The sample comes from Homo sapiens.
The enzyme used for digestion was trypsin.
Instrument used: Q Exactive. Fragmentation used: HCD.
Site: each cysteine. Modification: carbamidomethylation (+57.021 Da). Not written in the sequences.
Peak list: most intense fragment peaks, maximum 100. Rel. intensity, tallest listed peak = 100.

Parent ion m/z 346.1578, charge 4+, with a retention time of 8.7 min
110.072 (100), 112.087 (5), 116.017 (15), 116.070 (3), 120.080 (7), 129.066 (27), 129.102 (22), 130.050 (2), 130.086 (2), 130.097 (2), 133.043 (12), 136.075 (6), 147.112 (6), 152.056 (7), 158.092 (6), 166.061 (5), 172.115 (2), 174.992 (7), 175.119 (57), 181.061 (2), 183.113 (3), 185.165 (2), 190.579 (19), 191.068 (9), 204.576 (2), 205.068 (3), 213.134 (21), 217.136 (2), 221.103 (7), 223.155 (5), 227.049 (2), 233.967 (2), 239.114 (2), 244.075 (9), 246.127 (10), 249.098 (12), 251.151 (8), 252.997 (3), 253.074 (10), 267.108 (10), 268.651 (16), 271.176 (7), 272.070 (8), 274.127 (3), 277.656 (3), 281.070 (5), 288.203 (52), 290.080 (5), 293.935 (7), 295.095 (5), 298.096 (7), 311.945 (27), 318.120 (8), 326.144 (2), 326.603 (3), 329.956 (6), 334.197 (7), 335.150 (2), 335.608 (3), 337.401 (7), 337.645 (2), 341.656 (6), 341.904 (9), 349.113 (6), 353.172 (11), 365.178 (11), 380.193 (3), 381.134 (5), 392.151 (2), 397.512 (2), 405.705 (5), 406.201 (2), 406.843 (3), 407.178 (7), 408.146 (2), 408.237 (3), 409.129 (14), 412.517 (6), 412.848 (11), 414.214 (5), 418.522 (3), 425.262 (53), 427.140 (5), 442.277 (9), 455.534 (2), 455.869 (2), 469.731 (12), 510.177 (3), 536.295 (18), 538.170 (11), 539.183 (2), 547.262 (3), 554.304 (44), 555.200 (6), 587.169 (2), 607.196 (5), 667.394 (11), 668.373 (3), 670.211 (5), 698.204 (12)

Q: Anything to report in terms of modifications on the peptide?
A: None.

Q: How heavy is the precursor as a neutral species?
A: The neutral mass is 1380.602 Da, from (m/z − 1.00728) × 4.

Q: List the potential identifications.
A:
- QCHECIEHIR (prob. 0.99)

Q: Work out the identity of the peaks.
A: 110.072 = imm. H, 175.119 = y1, 425.262 = y3, 288.203 = y2, 554.304 = y4, 213.134 = y3^2, 536.295 = y4-H2O, 268.651 = y4-H2O^2, 409.129 = b3-NH3, 133.043 = imm. C(cam), 249.098 = internal HE-H2O, 698.204 = b5-NH3, 469.731 = y7-H2O^2, 538.170 = b4-NH3, 667.394 = y5, 365.178 = y8^3, 267.108 = internal HE, 341.904 = p-NH3^4, 251.151 = internal HI, 272.070 = b2-NH3, 334.197 = y5^2, 298.096 = internal CH, 271.176 = y2-NH3, 341.656 = p-H2O^4, 349.113 = b5-H2O^2, 555.200 = b4, 158.092 = y1-NH3, 223.155 = internal HI-CO, 414.214 = y6^2, 427.140 = internal CHE, 112.087 = imm. R-NH3, 290.080 = internal EC, 380.193 = internal IEH, 277.656 = y4^2, 547.262 = y8^2, 205.068 = b3-NH3^2, 408.237 = y3-NH3, 418.522 = y9^3, 408.146 = b3-H2O, 587.169 = internal CHEC, 204.576 = b3-H2O^2, 239.114 = internal HE-CO